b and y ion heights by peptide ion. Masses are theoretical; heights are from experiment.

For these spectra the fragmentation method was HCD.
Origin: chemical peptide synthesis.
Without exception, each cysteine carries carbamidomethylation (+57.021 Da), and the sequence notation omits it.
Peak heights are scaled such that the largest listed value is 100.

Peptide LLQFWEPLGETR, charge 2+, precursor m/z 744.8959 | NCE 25
175.1190,2% y_1
227.1754,19% b_2
276.1666,9% y_2
336.6874,2% y_6 2+
355.2340,51% b_3
401.2087,1% y_7 2+
405.2092,2% y_3
462.2307,9% y_4
494.2484,2% y_8 2+
502.3024,16% b_4
567.7825,1% y_9 2+
575.3148,4% y_5
631.8118,27% y_10 2+
672.3675,100% y_6
688.3817,11% b_5
801.4101,55% y_7
817.4243,13% b_6
914.4771,1% b_7
987.4894,60% y_8
1027.5612,1% b_8
1084.5826,1% b_9
1134.5579,56% y_9
1213.6252,1% b_10
1262.6165,14% y_10
1375.7004,1% y_11

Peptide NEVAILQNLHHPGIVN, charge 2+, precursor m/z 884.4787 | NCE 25
232.1292,2% y_2
244.0928,25% b_2
343.1612,29% b_3
414.1983,48% b_4
499.2875,49% y_5
527.2824,28% b_5
621.3411,4% y_11 2+
635.3386,1% b_11 2+
636.3464,18% y_6
640.3665,13% b_6
677.8831,9% y_12 2+
712.3757,6% b_13 2+
713.4017,18% y_13 2+
762.9359,20% y_14 2+
768.4250,6% b_7
768.9177,52% b_14 2+
773.4053,19% y_7
818.4519,100% b_15 2+
827.4572,5% y_15 2+
882.4680,5% b_8
886.4894,10% y_8
995.5520,9% b_9
1000.5323,21% y_9
1128.5908,24% y_10
1132.6110,12% b_10
1241.6749,44% y_11
1269.6698,28% b_11
1354.7590,16% y_12
1425.7961,15% y_13
1524.8645,2% y_14

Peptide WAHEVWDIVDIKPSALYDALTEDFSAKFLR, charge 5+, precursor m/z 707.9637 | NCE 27
175.1190,3% y_1
258.1237,1% b_2
282.1868,1% y_4 2+
288.2030,2% y_2
312.1505,1% b_5 2+
361.2214,1% y_6 2+
395.1826,3% b_3
405.1901,4% b_6 2+
434.7556,7% y_7 2+
435.2714,6% y_3
442.9066,5% y_11 3+
462.7036,14% b_7 2+
466.5856,1% y_12 3+
492.2691,8% y_8 2+
504.9279,1% y_13 3+
519.2456,13% b_8 2+
524.2252,4% b_4
556.7904,19% y_9 2+
559.2824,7% y_14 3+
559.6192,7% b_14 3+
563.3664,2% y_4
568.7798,4% b_9 2+
583.2983,1% b_15 3+
596.9771,1% y_15 3+
607.3142,100% y_10 2+
620.9929,1% b_16 3+
623.2936,11% b_5
626.2933,4% b_10 2+
634.4035,2% y_5
663.8563,54% y_11 2+
675.3474,1% b_17 3+
682.0177,2% y_18 3+
682.8353,1% b_11 2+
699.3748,41% y_12 2+
713.6897,2% b_18 3+
721.4355,5% y_6
724.7160,3% y_19 3+
737.3688,1% b_19 3+
746.8828,1% b_12 2+
756.8883,54% y_13 2+
762.4107,5% y_20 3+
800.7531,16% y_21 3+
808.7460,1% b_21 3+
809.3729,5% b_6
833.7758,18% y_22 3+
838.4199,18% y_14 2+
838.9252,19% b_14 2+
868.5040,4% y_7
871.4705,3% y_23 3+
874.4437,14% b_15 2+
894.9620,1% y_15 2+
909.8129,2% y_24 3+
924.3999,19% b_7
930.9858,23% b_16 2+
983.5309,4% y_8
1012.5175,2% b_17 2+
1022.5229,9% y_18 2+
1037.4839,14% b_8
1070.0309,6% b_18 2+
1086.5704,1% y_19 2+
1105.5494,5% b_19 2+
1112.5735,3% y_9
1136.5524,5% b_9
1213.6212,3% y_10
1251.5793,4% b_10
1364.6633,8% b_11

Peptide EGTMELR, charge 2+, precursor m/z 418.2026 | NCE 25
175.1190,23% y_1
187.0713,4% b_2
274.6467,9% y_4 2+
288.2030,54% y_2
417.2456,100% y_3
548.2861,41% y_4
649.3338,14% y_5
706.3552,6% y_6

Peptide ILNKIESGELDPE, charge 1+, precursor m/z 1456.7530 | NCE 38
227.1754,100% b_2
245.1132,42% y_2
341.2183,58% b_3
469.3133,41% b_4
582.3973,83% b_5
711.4399,24% b_6

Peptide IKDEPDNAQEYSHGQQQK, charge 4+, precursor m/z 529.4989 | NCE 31
147.1128,24% y_1
242.1863,19% b_2
275.1714,11% y_2
292.1579,6% b_5 2+
349.6714,17% b_6 2+
357.2133,11% b_3
363.1881,37% y_6 2+
403.2299,8% y_3
406.6929,47% b_7 2+
406.7041,47% y_7 2+
411.5267,3% y_10 3+
442.2114,26% b_8 2+
486.2558,39% b_4
488.2358,62% y_8 2+
531.2885,8% y_4
543.9133,21% y_14 3+
552.7571,100% y_9 2+
583.3086,3% b_5
588.3100,60% y_5
616.7864,61% y_10 2+
652.2937,57% b_11 2+
652.3049,57% y_11 2+
656.9609,15% b_17 3+
667.9681,17% y_17 3+
698.3356,41% b_6
725.3689,27% y_6
766.8398,9% y_13 2+
812.3785,61% b_7
812.4009,61% y_7
815.3662,9% y_14 2+
883.4156,20% b_8
975.4643,18% y_8
1104.5068,7% y_9